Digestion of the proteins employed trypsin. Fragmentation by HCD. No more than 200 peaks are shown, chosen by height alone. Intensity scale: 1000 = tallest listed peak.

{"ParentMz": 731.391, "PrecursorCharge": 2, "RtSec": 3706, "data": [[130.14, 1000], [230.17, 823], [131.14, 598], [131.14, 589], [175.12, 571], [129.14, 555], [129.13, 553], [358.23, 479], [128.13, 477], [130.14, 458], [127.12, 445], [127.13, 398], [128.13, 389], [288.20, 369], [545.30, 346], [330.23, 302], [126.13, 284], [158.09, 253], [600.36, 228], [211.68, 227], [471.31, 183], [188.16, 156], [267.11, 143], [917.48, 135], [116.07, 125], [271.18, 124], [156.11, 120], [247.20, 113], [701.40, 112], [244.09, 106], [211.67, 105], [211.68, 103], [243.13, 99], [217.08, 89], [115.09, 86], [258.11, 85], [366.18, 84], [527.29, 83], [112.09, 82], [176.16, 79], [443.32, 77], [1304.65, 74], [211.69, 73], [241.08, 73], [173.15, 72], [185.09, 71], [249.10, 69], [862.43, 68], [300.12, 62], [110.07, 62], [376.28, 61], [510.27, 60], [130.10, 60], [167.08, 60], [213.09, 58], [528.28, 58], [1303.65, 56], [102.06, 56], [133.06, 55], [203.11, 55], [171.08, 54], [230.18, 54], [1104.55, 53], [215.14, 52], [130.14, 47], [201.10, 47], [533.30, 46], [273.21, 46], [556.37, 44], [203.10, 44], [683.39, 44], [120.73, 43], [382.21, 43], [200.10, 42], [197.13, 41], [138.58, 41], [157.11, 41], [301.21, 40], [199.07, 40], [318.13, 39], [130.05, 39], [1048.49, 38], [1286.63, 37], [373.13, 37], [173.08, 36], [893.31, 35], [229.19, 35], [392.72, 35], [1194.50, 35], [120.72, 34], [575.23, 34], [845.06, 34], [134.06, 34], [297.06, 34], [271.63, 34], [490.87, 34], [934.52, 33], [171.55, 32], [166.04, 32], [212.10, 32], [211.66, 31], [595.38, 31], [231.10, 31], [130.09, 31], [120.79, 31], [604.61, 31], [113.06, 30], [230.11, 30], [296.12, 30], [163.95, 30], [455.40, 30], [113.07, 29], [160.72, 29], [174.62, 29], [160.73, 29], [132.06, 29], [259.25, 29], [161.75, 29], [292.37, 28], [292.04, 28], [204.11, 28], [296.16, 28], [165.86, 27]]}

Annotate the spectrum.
{"175.12": "y1 +R", "288.20": "y2 +L", "545.30": "y4 +QE", "862.43": "y7 +TTD", "1104.55": "y9 +LE", "358.23": "b1 +[+229.1629]-Q", "471.31": "b2 +L", "600.36": "b3 +E", "701.40": "b4 +T", "917.48": "b6 +TD", "157.11": "y1-H2O", "158.09": "y1-NH3", "271.18": "y2-NH3", "527.29": "y4-H2O", "528.28": "y4-NH3", "683.39": "b4-H2O", "330.23": "a1", "443.32": "a2", "300.12": "int TTD-H2O", "318.13": "int TTD", "373.13": "int DQE", "102.06": "Imm-E", "112.09": "Imm-R-NH3", "230.17": "cleaved tag", "126.13": "reporter ion", "127.12": "reporter ion", "127.13": "reporter ion", "128.13": "reporter ion", "128.13": "reporter ion", "129.13": "reporter ion", "129.14": "reporter ion", "130.14": "reporter ion", "130.14": "reporter ion", "130.14": "reporter ion", "131.14": "reporter ion", "131.14": "reporter ion"}

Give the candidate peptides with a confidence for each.
1) [+229.1629]-QLETTDQELR (confidence 0.99)